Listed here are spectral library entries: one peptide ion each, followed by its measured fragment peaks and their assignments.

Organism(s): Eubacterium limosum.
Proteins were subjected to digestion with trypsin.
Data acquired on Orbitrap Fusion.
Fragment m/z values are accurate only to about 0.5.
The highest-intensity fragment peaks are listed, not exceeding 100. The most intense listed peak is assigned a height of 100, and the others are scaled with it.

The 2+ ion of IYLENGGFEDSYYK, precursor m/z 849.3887
249.31 4 a2
277.21 7 b2
390.34 5 b3
550.40 4
560.22 9 y4
572.36 10
620.95 8
633.38 9 b5
654.43 5
673.38 6 b6-17
675.45 10 y5
700.29 5
703.25 5
711.58 31 y12(2+)
712.49 9
729.55 5
730.42 7 b7-17
749.34 5
765.24 10
778.99 4
779.81 6
784.57 6
793.14 16 y13(2+)
794.07 5
794.78 5
795.77 8
796.81 13
797.52 6
800.98 9
803.45 5
804.40 9 y6
805.30 7
806.60 5
807.60 5
808.55 5
809.39 100
810.23 11
811.34 5
814.18 19
815.13 60
817.07 5
823.31 11
824.20 70
829.11 6
831.64 6
832.48 12
833.29 5
835.73 5
837.47 15
838.35 7
840.83 29
841.59 13
877.41 4 b8-17
891.45 9
894.46 5 b8
908.59 5
911.88 5
912.94 7
913.89 8
921.52 7
940.55 4
941.34 8
948.36 5
951.50 4 y7
952.42 7
989.79 5
990.63 4
999.17 9
1006.71 6
1007.52 6
1008.52 13 y8
1009.48 8 y8 M+1
1023.65 5 b9
1027.86 4
1042.38 6
1043.74 6
1052.02 4
1065.44 21 y9
1066.39 11 y9 M+1
1067.67 6
1070.71 6
1115.96 12
1116.96 6
1138.46 8 b10
1165.85 6
1179.55 37 y10
1180.54 19 y10 M+1
1181.60 7
1240.63 6
1291.59 4 y11-17
1306.81 22
1307.73 18
1308.65 23 y11
1309.61 17 y11 M+1
1353.63 4
1388.70 4 b12
1404.71 7 y12-17
1421.69 19 y12
1422.72 11 y12 M+1
1551.79 5 b13
Conf.: secure

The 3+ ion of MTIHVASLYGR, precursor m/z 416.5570
160.12 7
173.26 2
185.17 29
186.22 4
198.26 6
201.28 2
205.21 6 a2
213.22 36
214.24 5
232.24 15 y2
233.19 11
242.25 4
251.31 2
254.70 6
289.45 5
291.80 7
298.32 5
301.33 6
303.38 6
304.41 3
309.74 3
313.34 15
318.37 14 b6-18(2+) or a3
327.38 16 b6(2+)
328.31 2
347.34 5
352.44 3
359.44 2
361.14 4
361.93 8
367.03 3
370.86 7
372.04 3
374.19 3
375.08 2
379.73 10
383.44 3
389.21 3
395.24 65 y3
396.34 12 y3 M+1
399.28 4
400.76 25
404.85 39
407.02 4
407.97 3
409.47 3
410.70 13 precursor-18(3+)
418.56 2
427.39 5
428.20 2
432.37 6
435.06 6
451.73 15 y8(2+)
452.43 6
458.26 3
476.37 2
480.00 2
483.38 10 b4
484.29 2 b4 M+1
490.48 2
495.09 3
499.32 7
500.00 8
503.64 26
504.39 3
508.52 86 y9(2+)
509.45 10
522.39 4
527.39 4
536.70 10
550.01 25 y10-18(2+)
550.98 4
555.07 3
558.86 100 y10(2+)
559.50 74
563.80 12
564.55 13
579.77 5
582.36 3 b5
589.43 8
590.41 4
591.34 2
595.36 34 y5
596.32 9 y5 M+1
618.38 87
619.35 42
620.31 16
621.32 3
653.38 5 b6
659.35 3
666.40 10 y6
667.38 3 y6 M+1
717.41 2
722.44 5
723.39 2
740.41 7 b7
741.38 3 b7 M+1
755.00 3
765.44 5 y7
853.44 3
Conf.: secure